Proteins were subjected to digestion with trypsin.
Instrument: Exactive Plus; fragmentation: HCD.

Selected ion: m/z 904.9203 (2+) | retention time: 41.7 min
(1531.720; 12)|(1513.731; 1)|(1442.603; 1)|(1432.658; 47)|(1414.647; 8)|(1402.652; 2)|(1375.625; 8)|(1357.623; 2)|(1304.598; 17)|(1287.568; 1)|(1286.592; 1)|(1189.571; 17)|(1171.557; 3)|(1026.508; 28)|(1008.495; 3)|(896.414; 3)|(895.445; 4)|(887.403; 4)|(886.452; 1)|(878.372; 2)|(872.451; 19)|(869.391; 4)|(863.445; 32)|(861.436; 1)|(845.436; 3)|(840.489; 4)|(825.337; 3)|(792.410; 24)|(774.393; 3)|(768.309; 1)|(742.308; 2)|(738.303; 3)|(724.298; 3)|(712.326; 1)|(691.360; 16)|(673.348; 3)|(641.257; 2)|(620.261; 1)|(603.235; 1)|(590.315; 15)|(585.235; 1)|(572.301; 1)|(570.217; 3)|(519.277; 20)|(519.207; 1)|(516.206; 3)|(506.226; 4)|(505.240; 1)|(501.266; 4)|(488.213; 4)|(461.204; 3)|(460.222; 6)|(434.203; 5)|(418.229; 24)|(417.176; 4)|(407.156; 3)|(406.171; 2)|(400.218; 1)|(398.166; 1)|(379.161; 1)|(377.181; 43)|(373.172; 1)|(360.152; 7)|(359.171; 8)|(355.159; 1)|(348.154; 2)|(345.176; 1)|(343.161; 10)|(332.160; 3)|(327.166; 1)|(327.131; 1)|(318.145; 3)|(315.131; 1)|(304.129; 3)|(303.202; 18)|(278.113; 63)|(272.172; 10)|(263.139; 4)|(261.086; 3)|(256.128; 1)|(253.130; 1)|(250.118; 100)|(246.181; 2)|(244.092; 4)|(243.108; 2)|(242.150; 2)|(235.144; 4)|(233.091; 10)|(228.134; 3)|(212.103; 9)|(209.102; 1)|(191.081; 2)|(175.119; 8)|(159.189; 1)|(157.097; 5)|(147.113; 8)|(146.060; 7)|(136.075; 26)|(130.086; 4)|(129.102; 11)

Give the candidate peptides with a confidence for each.
NYVGADYYATTATDGVK, probability 0.99

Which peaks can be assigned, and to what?
250.118 a2; 278.113 b2; 1432.658 y14; 377.181 b3; 863.445 y9; 1026.508 y10; 136.075 Imm-Y; 418.229 y4; 792.410 y8; 519.277 y5; 303.202 y3; 1189.571 y11; 1304.598 y12; 691.360 y7; 590.315 y6; 1531.720 y15; 129.102 y1-H2O; 343.161 internal VGAD; 359.171 b3-H2O; 1375.625 y13; 147.113 y1; 1414.647 y14-H2O; 360.152 b3-NH3; 434.203 b4; 157.097 internal VG; 235.144 internal YV-CO; 244.092 internal GAD; 263.139 internal YV; 130.086 y1-NH3; 417.176 b4-NH3; 488.213 b5-NH3; 501.266 y5-H2O; 261.086 b2-NH3; 1008.495 y10-H2O; 228.134 internal VGA; 407.156 internal GADY; 673.348 y7-H2O; 896.414 precursor-NH3(2+); 845.436 y9-H2O; 1171.557 y11-H2O; 774.393 y8-H2O; 246.181 y2; 1357.623 y13-H2O; 400.218 y4-H2O; 603.235 b6-NH3; 1286.592 y12-H2O; 505.240 b5; 345.176 internal ATTA; 1287.568 y12-NH3; 572.301 y6-H2O; 620.261 b6; 373.172 internal TDGV; 327.131 internal YY

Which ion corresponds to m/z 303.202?
At m/z 303.202: y3, corresponding to the last 3 residues (GVK), charge 1+.

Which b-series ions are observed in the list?
b2, b3, b4, b5 and b6.